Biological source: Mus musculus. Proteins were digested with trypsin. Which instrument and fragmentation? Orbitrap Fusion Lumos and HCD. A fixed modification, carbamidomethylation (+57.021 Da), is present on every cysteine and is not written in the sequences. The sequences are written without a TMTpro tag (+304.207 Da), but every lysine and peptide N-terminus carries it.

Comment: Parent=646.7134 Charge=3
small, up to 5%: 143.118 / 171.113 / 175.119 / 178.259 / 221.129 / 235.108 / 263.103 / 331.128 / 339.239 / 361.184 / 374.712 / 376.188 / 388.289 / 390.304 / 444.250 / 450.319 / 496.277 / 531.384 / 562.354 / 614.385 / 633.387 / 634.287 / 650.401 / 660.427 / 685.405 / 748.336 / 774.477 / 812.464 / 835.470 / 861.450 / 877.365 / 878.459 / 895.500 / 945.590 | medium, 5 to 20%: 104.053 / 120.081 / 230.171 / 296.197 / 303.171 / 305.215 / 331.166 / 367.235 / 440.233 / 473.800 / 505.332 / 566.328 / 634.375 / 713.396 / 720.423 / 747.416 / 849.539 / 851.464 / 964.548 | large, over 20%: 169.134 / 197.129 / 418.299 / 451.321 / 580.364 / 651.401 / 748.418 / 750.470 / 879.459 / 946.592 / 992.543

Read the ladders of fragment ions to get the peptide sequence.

The 3+ precursor ion, m/z 646.7134, has neutral mass 1937.118 Da.

y ions in order from the C-terminus, measured from water plus a proton (19.018):
y1 451.321: +432.303 = K(+304.21)
y2 580.364: +129.043 = E
y3 651.401: +71.037 = A
y4 750.470: +99.069 = V
y5 849.539: +99.069 = V
y6 946.592: +97.053 = P
Subtract the last y ion from the whole peptide (MH+): 991.53 = an unassigned stretch

b series read N-terminus first; origin at a proton (1.007):
b1 418.299: +417.292 = L/I with the terminal +304.21
b2 505.332: +87.033 = S
b3 634.375: +129.043 = E
b4 748.418: +114.043 = N
b5 879.459: +131.041 = M
b6 992.543: +113.084 = L/I

The matching peptide is ISENMIPVVAEK; 1937.115 Da is its calculated mass. Note that the steps do not separate L from I.

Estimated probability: 0.99
Peak labels: imm(M) at 104.053, internal VA-28 at 143.118, internal PV-28 at 169.134, internal VA at 171.113, internal PV at 197.129, internal PVV at 296.197, cleaved tag at 305.215, internal SEN at 331.128, internal PVVA at 367.235, a1 at 390.304, b1 at 418.299, y1 at 451.321, y6^2+ at 473.800, internal PVVAE at 496.277, b2 at 505.332, y2-18 at 562.354, y2 at 580.364, y3-18 at 633.387, b3 at 634.375, y3 at 651.401, a4 at 720.423, b4 at 748.418, y4 at 750.470, y5 at 849.539, a5 at 851.464, b5-18 at 861.450, b5 at 879.459, y6 at 946.592, a6 at 964.548, b6 at 992.543